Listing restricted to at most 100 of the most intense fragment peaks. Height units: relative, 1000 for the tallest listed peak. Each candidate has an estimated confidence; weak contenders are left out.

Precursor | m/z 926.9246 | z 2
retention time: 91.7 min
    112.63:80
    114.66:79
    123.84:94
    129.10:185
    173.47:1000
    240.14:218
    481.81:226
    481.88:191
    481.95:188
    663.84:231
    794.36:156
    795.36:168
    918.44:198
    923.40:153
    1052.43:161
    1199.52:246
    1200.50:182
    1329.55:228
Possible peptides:
* [-17.0265]-QKLTAEFEEAQTSAC[+58.0055]R [probable, 90%]
Modifications: cyclisation to pyroglutamate on the N-terminus and carboxymethylation on C15; Molecular formula: C77H121N21O30S; Mass error: +2.0 ppm; Explained intensity: 28%; Backbone bonds with an ion: 5 of 15; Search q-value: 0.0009; Taxon: Homo sapiens; Neutral mass: 1851.835 Da; Residues the ladder does not order: Q1-K2, L3-E6, A10-R16
Labelled peaks: 240.14 (b2); 794.36 (y7); 918.44 (precursor-NH3^2); 923.40 (y8); 1052.43 (y9); 1199.52 (y10)

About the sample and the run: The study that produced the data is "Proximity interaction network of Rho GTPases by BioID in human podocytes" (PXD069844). The material is from Homo sapiens. BioID proximity labelling in immortalized human podocytes with BirA-tagged RhoA, Rac1 and Cdc42 baits. Baits cover wild-type, nucleotide-free and constitutively active forms to map interactors of each nucleotide state. Sample details: material: immortalized podocytes, streptavidin pulldown; treatment: BioID bait Cdc42; genotype: wild type. The proteins underwent trypsin digestion. Source instrument: Orbitrap Fusion.